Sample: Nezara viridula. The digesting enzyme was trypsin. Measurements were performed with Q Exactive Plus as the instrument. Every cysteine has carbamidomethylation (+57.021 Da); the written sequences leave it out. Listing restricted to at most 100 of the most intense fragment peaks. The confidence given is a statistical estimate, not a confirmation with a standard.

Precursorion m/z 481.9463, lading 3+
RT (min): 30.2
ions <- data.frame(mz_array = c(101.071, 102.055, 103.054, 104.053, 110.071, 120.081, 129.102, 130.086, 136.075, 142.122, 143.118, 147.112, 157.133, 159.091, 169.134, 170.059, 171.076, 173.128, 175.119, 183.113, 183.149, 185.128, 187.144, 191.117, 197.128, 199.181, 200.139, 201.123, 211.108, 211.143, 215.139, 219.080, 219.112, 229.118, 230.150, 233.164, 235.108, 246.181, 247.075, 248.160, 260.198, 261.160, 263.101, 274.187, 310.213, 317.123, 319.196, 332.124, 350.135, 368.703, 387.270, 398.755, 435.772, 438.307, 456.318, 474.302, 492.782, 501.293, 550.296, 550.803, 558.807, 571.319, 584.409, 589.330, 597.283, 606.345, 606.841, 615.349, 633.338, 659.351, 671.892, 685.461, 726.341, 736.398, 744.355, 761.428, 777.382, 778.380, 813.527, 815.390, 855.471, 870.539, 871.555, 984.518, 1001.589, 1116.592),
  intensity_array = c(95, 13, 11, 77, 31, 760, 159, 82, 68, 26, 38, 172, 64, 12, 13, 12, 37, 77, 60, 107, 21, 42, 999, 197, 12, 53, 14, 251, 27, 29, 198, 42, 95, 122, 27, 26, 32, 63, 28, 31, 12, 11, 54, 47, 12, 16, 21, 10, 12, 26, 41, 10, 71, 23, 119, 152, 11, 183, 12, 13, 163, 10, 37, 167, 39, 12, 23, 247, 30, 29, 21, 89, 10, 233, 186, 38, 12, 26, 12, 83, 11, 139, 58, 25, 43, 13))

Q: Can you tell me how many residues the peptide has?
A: 13 residues long.

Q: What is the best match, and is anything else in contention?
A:
1) TLLDMGQTKPIVK [0.99]

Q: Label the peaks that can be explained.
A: {"187.144": "a_2", "615.349": "y_11^2", "215.139": "b_2", "501.293": "y_9^2", "147.112": "y_1", "558.807": "y_10^2", "129.102": "y_1-H2O", "870.539": "y_8", "456.318": "y_4", "101.071": "immonium Q", "685.461": "y_6", "130.086": "y_1-NH3", "104.053": "immonium M", "435.772": "y_8^2", "246.181": "y_2", "1001.589": "y_9", "219.080": "internal-DM-CO", "584.409": "y_5", "211.143": "internal-PI", "247.075": "internal-DM", "230.150": "internal-TK", "438.307": "y_4-H2O", "606.841": "y_11-NH3^2", "183.149": "internal-PI-CO", "671.892": "y_12^2", "550.803": "y_10-NH3^2+i", "550.296": "y_10-NH3^2", "606.345": "y_11-H2O^2", "310.213": "b_3-H2O", "197.128": "b_2-H2O", "813.527": "y_7", "492.782": "y_9-NH3^2", "398.755": "y_7-NH3^2"}
Probable second peptide in the scan: EVFDSIVR, charge 2, m/z 482.76; its peaks: y_1 175.119, b_2 229.118, y_2 274.187, y_3 387.270, y_4 474.302, y_5 589.330, y_6 736.398